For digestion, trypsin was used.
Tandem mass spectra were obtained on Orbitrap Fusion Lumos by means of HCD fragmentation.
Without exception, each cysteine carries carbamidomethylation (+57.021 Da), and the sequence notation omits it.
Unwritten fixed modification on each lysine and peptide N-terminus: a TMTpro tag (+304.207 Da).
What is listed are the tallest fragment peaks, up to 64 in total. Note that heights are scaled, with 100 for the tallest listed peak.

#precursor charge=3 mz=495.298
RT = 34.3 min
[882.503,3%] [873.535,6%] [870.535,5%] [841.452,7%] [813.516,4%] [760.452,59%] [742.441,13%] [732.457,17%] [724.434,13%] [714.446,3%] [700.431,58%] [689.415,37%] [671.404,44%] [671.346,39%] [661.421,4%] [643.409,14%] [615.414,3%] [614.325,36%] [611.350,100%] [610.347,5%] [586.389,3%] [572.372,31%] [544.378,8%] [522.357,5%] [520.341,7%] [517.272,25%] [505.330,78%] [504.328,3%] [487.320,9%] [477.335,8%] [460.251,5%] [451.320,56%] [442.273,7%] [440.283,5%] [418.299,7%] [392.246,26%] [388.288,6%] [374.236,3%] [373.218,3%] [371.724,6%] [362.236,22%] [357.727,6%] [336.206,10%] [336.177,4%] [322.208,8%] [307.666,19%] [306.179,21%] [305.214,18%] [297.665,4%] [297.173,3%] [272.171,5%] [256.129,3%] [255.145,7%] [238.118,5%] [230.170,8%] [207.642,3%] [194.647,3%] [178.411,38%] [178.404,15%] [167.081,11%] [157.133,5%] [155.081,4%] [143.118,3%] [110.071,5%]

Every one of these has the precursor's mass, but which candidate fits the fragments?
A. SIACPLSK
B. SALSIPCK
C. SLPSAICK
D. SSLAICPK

Chosen: C (SLPSAICK).

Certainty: 99%
Explained peaks:
- y1 +K, 451.320
- y2 +C, 611.350
- y2++, 306.179
- y3 +I, 724.434
- y5 +SA, 882.503
- b1 +S, 392.246
- b2 +L, 505.330
- b4 +PS, 689.415
- b5 +A, 760.452
- b6 +I, 873.535
- y2-NH3++, 297.665
- b2-H2O, 487.320
- b4-H2O, 671.404
- b5-H2O, 742.441
- a2, 477.335
- a4, 661.421
- a5, 732.457
- internal PSA-H2O, 238.118
- internal PSA, 256.129
- tag ion, 305.214